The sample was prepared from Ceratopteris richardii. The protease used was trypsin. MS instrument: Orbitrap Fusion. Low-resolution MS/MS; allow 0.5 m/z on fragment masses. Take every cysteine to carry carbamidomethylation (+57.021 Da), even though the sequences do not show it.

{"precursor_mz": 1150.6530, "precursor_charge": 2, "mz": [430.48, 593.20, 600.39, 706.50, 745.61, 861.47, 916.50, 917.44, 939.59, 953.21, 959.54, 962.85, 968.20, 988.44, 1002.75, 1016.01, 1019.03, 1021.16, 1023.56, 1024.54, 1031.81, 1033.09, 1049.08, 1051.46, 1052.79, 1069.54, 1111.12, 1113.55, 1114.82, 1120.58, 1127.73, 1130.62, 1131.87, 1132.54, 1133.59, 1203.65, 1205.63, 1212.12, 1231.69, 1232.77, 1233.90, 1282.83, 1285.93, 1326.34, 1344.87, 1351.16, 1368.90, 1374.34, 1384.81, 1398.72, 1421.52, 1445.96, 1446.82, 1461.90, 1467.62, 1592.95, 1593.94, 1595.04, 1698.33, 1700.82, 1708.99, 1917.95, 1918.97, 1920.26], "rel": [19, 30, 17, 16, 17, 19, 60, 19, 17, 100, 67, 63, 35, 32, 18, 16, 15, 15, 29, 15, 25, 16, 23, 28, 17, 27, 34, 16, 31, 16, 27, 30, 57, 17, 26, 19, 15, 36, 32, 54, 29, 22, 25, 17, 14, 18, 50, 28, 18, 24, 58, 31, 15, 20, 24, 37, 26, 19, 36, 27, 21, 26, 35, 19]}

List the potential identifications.
VLGLPEVFTITDVPLLYPWK (0.99)

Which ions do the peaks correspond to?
{"y16²⁺": 959.54, "y7": 916.50, "y13": 1592.95, "y16+i": 1918.97, "y10": 1231.69, "y12": 1445.96, "y4": 593.20, "y9": 1130.62, "b10": 1069.54, "y16": 1917.95, "y13+i": 1593.94, "b12": 1285.93, "y7+i": 917.44, "y3": 430.48, "b13": 1384.81, "y17²⁺": 1016.01, "y5": 706.50, "y9-NH3": 1113.55, "y12+i": 1446.82, "y11": 1344.87}

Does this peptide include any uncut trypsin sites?
No missed sites.

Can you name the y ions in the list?
y3, y4, y5, y7, y9, y10, y11, y12, y13, y16 and y17.